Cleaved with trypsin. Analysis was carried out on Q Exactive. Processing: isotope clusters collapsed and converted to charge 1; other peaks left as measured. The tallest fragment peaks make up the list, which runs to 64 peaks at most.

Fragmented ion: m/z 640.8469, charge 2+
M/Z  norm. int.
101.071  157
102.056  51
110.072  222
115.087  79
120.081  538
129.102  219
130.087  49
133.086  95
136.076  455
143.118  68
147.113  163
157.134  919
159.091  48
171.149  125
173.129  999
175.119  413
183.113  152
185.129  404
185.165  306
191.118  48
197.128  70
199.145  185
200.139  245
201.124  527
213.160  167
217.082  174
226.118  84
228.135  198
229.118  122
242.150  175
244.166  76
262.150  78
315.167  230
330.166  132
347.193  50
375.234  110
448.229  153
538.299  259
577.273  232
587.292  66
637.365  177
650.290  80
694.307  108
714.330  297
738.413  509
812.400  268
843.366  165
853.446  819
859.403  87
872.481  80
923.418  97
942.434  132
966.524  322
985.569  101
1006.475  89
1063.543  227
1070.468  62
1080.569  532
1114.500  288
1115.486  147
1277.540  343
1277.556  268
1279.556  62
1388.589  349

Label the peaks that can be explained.
175.119 is y(1), 375.234 is y(3), 538.299 is y(4), 637.365 is y(5), 738.413 is y(6), 853.446 is y(7), 966.524 is y(8), 1080.569 is y(9), 201.124 is b(2), 315.167 is b(3), 1063.543 is y(9)-NH3, 183.113 is b(2)-H2O, 173.129 is a(2), 330.166 is internal-LDT, 136.076 is imm Y

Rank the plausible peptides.
  SLNLDTVYTVR: firm